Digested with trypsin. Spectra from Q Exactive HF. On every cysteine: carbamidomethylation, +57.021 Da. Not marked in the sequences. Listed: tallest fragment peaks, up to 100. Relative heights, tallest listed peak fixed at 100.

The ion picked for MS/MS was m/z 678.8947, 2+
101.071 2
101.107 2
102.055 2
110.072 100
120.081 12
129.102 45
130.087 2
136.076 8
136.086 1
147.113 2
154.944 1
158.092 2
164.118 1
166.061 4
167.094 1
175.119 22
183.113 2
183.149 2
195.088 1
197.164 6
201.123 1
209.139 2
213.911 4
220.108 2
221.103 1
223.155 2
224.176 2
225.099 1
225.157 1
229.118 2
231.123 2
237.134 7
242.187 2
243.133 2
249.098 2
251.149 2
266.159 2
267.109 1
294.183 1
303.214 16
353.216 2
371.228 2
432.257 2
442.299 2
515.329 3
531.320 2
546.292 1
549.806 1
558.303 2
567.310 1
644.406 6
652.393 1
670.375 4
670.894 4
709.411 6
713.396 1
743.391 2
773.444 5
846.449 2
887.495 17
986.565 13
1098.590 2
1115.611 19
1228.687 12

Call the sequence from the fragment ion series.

Precursor neutral mass is 1355.775 Da (m/z 678.8947, charge state 2+).

The y series is read from the C-terminus and starts from water plus a proton (19.018):
y1 175.119: +156.101 = R
y2 303.214: +128.095 = K
y3 432.257: +129.043 = E
y4 531.320: +99.063 = V
y5 644.406: +113.086 = L/I
y6 773.444: +129.038 = E
y7 887.495: +114.051 = N
y8 986.565: +99.070 = V
y9 1115.611: +129.046 = E
y10 1228.687: +113.076 = L/I
Final y -> MH+: 128.10 = K

Beginning at a proton (1.007), read the b ions from the N-terminus:
b2 242.187: +241.180 = a mass that would fit K + L/I
b3 371.228: +129.041 = E
b 713.396: +342.168 = a mass that would fit R + W

So the match is KLEVNELVEKR, and its mass works out to 1355.777 Da. The mass differences alone cannot distinguish L from I.

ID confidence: 99%
Fragment annotation: {"101.107": "a1", "102.055": "imm. E", "158.092": "y1-NH3", "175.119": "y1", "224.176": "b2-H2O", "225.157": "b2-NH3", "242.187": "b2", "303.214": "y2", "353.216": "b3-H2O", "371.228": "b3", "432.257": "y3", "531.320": "y4", "558.303": "y9 2+", "567.310": "b5-NH3", "644.406": "y5", "670.375": "parent-NH3 2+", "713.396": "b6", "773.444": "y6", "887.495": "y7", "986.565": "y8", "1098.590": "y9-NH3", "1115.611": "y9", "1228.687": "y10"}